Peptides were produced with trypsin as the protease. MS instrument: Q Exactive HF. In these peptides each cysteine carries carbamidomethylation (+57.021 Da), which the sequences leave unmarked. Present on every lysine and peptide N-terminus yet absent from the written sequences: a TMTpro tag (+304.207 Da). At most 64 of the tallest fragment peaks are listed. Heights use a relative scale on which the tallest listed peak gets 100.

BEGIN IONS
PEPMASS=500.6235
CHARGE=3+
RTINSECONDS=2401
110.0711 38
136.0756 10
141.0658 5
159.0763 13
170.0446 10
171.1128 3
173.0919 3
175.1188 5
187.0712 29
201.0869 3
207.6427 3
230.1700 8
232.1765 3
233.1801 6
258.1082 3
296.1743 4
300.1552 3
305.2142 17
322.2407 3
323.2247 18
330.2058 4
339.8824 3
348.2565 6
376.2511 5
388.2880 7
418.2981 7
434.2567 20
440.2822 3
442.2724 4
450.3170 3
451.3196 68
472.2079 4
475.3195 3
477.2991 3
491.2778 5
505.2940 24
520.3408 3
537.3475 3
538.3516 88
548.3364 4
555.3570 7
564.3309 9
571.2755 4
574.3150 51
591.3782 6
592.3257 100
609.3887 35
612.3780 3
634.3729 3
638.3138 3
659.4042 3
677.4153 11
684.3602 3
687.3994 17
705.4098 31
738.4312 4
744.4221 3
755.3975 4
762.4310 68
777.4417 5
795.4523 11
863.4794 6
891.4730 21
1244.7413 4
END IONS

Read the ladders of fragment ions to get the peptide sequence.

The precursor appears at m/z 500.6235 with charge 3+; its neutral mass is 1498.849 Da.

y fragments, read from the C-terminus, starting with one water and one proton (19.018):
y1 451.3196: +432.3018 = K(+304.21)
y2 538.3516: +87.0320 = S
y3 609.3887: +71.0371 = A
y4 738.4312: +129.0425 = E
y5 795.4523: +57.0211 = G
The gap from the last y ion to the whole peptide (MH+) is 704.40, which corresponds to a gap of unknown composition

In the b series, reading runs from the N-terminus and begins at a proton (1.007):
b1 434.2567: +433.2494 = E with the terminal +304.21
b2 505.2940: +71.0373 = A
b3 592.3257: +87.0317 = S
b4 705.4098: +113.0841 = L/I
b5 762.4310: +57.0212 = G
b6 891.4730: +129.0420 = E
Going from the last b ion to the whole peptide (MH+ minus water): 590.37 = a gap of unknown composition

Matched to EASLGEASK, 1498.849 Da calc. The ladders do not distinguish L from I.

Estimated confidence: firm
Assigned peaks: y1 (451.3196); y2 (538.3516); y3 (609.3887); y4 (738.4312); y5 (795.4523); b1 (434.2567); b2 (505.2940); b3 (592.3257); b4 (705.4098); b5 (762.4310); b6 (891.4730); y2-H2O (520.3408); y3-H2O (591.3782); y5-H2O (777.4417); b3-H2O (574.3150); b4-H2O (687.3994); b5-H2O (744.4221); a2 (477.2991); a3 (564.3309); a4 (677.4153); a6 (863.4794); internal AS-H2O (141.0658); internal AS (159.0763); internal LG (171.1128); internal EA-CO (173.0919); internal GE (187.0712); internal EA (201.0869); internal GEA (258.1082); internal LGE (300.1552); cleaved tag (305.2142)